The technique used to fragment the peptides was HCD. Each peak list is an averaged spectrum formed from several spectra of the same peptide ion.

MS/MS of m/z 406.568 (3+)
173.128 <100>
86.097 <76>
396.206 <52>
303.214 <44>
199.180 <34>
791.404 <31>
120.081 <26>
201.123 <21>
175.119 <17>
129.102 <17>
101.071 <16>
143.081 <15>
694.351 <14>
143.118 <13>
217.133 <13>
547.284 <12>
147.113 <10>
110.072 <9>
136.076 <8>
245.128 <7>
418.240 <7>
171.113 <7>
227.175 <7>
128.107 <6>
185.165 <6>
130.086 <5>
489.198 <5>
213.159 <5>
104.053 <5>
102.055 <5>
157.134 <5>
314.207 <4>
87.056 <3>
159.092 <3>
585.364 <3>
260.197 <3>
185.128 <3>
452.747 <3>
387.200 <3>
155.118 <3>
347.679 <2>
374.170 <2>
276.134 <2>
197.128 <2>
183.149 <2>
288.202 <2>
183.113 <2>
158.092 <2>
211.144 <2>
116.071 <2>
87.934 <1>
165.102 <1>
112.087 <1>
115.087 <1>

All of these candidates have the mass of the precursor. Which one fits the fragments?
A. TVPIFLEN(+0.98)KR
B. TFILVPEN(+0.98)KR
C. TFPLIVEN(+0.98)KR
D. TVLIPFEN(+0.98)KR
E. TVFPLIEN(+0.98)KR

D fits best. Matched b and y ions by option: 5 for A, 4 for B, 4 for C, 11 for D and 5 for E.

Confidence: very high
Interpreted peaks: immonium L/I at 86.097 | immonium E at 102.055 | immonium R-NH3 at 112.087 | immonium F at 120.081 | y1-NH3 at 158.092 | a2 at 173.128 | y1 at 175.119 | b2-H2O at 183.113 | int(IP-CO) at 183.149 | int(VL-CO) at 185.165 | int(LI-CO) at 199.180 | b2 at 201.123 | int(IP) at 211.144 | int(VL) at 213.159 | int(PF-CO) at 217.133 | int(LI) at 227.175 | int(PF) at 245.128 | y2 at 303.214 | b3 at 314.207 | y5++ at 347.679 | int(PFE) at 374.170 | y6-H2O++ at 387.200 | y6++ at 396.206 | y3 at 418.240 | y7++ at 452.747 | int(PFEN(+0.98)) at 489.198 | y4 at 547.284 | y5 at 694.351 | y6 at 791.404